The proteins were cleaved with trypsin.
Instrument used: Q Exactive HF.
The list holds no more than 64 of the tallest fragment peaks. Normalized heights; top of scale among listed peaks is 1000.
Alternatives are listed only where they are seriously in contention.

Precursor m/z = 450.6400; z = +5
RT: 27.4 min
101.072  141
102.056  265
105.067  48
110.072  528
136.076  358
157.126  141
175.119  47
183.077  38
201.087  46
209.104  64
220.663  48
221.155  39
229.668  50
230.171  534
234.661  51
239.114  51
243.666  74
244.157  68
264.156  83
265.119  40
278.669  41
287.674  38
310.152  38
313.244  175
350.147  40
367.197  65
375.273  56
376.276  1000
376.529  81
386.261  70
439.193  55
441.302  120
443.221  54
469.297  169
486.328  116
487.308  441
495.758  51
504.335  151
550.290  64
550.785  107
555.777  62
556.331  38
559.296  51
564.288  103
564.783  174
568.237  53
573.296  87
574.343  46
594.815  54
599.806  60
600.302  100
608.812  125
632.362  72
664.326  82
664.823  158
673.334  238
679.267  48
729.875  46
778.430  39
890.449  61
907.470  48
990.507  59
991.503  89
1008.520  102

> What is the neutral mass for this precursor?
Using (m/z − 1.00728) × 5, the mass is 2248.164 Da.

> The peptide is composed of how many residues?
A total of 15 residues.

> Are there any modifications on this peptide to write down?
Yes, report a TMT 6/10/11-plex tag on K2 and a TMT 6/10/11-plex tag on K15.

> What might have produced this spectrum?
QK[TMT6plex]YEETHAELEASQK[TMT6plex], fairly confident, 90%

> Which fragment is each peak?
376.276,y1
504.335,y2
486.328,b2
243.666,b2^2
778.430,b4
907.470,b5
1008.520,b6
573.296,b7^2
608.812,b8^2
673.334,b9^2
729.875,b10^2
487.308,y2-NH3
244.157,y2-NH3^2
574.343,y3-NH3
287.674,y3-NH3^2
469.297,b2-NH3
234.661,b2-H2O^2
632.362,b3-NH3
890.449,b5-NH3
990.507,b6-H2O
991.503,b6-NH3
495.758,b6-H2O^2
564.288,b7-H2O^2
564.783,b7-NH3^2
599.806,b8-H2O^2
600.302,b8-NH3^2
664.326,b9-H2O^2
664.823,b9-NH3^2
101.072,a1
183.077,internal AE-H2O
201.087,internal AE
209.104,internal HA
239.114,internal TH
310.152,internal THA
439.193,internal ETHA
102.056,imm. E
110.072,imm. H
136.076,imm. Y
230.171,whole tag

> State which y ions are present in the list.
y1 and y2.

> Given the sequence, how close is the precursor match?
m/z (calc) = 450.6421; error = -4.7 ppm.